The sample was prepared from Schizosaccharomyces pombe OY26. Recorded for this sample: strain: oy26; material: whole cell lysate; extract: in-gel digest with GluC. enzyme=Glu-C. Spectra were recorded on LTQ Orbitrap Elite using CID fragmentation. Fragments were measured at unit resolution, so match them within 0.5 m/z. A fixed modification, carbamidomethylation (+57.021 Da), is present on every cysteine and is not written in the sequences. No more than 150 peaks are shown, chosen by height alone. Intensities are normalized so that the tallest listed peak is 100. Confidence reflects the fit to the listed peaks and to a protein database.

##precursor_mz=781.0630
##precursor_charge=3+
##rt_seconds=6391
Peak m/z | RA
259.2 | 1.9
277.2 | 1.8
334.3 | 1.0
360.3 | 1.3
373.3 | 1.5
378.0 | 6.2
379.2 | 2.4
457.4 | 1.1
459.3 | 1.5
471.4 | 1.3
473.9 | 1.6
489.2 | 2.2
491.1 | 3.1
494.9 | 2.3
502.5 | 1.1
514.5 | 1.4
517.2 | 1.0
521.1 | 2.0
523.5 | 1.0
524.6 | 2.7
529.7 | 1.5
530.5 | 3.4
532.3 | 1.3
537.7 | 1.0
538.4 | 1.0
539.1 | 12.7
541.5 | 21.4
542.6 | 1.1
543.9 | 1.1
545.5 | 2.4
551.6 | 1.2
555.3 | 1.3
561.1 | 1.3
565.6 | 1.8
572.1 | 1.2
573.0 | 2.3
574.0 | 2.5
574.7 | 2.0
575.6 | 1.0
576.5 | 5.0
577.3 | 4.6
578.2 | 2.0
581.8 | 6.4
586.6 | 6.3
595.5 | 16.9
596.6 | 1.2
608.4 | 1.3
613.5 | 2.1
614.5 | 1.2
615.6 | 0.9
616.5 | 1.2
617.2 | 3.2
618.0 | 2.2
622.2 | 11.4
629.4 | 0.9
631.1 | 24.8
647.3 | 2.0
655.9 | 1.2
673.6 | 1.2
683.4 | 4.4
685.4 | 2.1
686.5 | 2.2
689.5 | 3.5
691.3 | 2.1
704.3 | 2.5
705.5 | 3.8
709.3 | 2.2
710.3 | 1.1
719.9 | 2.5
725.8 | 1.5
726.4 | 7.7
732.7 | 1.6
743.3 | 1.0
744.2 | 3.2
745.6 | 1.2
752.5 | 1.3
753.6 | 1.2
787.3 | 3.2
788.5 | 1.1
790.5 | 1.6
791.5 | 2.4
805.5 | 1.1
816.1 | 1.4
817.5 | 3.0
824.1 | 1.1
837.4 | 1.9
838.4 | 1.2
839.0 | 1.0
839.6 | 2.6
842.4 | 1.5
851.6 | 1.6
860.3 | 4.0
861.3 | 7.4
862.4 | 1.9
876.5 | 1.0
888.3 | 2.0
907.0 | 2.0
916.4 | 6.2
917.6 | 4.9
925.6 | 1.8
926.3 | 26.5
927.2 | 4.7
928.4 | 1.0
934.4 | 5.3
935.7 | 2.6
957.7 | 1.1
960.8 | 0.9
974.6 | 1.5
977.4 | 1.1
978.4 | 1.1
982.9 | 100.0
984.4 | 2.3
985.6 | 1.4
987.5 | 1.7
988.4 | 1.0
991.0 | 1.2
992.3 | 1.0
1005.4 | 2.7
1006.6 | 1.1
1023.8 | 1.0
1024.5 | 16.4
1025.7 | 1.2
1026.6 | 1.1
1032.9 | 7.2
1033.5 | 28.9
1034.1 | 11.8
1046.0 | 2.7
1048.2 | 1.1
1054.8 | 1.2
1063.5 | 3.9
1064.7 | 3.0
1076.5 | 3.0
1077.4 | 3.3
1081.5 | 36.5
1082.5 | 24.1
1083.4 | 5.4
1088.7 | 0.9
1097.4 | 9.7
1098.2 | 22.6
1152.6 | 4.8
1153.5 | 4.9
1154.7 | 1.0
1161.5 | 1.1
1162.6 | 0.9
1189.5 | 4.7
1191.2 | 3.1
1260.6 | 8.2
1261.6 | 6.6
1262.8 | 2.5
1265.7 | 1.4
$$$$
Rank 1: SFVNKDVSQALAPFKSMITEE 99%
Formula: C104H165N25O34S | Calculated mass: 2340.1671 Da | Mass error: +0.0 ppm | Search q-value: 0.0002 | Measured neutral mass: 2340.167 Da | Order not shown by the fragments: S1-Q9, F14-K15
Fragment assignments:
mz,ion
378.0,y3
491.1,y4
622.2,y5
709.3,y6
984.4,y8
1081.5,y9
541.5,y9++
1152.6,y10
1005.4,b9
1076.5,b10
1189.5,b11
595.5,b11++
1260.6,b12
631.1,b12++
926.3,b17++
982.9,b18++
1033.5,b19++
1097.4,b20++
1063.5,y9-H2O
539.1,b10++ or b15-H2O+++
1024.5,b19-NH3++ or b19-H2O++
710.3,y6 iso1
1082.5,y9 iso1
1261.6,b12 iso1